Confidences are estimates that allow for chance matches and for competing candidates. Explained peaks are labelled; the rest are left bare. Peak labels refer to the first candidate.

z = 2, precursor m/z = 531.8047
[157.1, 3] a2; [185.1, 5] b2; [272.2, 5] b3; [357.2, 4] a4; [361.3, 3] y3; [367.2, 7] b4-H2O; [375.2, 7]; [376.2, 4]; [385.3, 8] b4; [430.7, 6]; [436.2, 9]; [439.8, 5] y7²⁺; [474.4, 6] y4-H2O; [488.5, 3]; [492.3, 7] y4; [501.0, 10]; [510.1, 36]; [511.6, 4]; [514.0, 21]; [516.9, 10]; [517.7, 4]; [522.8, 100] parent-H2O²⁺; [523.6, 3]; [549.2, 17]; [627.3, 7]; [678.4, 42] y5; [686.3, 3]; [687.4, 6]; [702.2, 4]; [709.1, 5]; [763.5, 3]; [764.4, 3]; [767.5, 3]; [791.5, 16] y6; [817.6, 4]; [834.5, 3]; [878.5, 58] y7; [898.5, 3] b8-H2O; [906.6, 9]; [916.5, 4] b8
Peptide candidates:
1. ALSIWMTLK: 99%
Mods: none | Formula: C50H83N11O12S | Precursor mass error: +0.5 ppm | Bond coverage: 6 of 8 | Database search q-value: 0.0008 | Measured neutral mass: 1061.595 Da

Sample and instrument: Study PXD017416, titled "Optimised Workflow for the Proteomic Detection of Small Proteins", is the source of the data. The specimen is from Bacillus subtilis subsp. subtilis str. 168. The sample: strain: 168 trp+; material: cells; extract: Lys-C digest; method: LTQ Orbitrap Elite, CID. Frag. method: CID. Fragment m/z values are accurate only to about 0.5.